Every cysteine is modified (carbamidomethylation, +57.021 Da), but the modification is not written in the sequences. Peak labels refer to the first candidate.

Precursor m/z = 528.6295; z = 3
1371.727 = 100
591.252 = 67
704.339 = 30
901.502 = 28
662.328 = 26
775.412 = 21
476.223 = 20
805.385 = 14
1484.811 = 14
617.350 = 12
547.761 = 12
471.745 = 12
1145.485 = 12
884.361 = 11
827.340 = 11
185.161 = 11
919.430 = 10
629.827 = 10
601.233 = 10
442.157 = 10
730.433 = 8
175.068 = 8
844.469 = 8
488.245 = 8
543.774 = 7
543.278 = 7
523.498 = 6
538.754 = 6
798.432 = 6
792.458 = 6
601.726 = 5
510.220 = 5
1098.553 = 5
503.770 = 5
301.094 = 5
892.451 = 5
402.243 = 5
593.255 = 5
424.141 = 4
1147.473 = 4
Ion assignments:
629.827	y11²⁺
1371.727	y12 +L
1484.811	y13 +I
185.161	a2
Shortlist:
1. VILVRPETTADDVR (60%)
Neutral mass: 1582.867 Da

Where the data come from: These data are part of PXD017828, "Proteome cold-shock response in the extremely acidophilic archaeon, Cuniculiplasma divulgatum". The sample was sourced from Cuniculiplasma divulgatum. Recorded for this sample: strain: S5 (JCM 30642T); material: cells; medium: modified DSMZ medium 88. Protein cleavage by trypsin.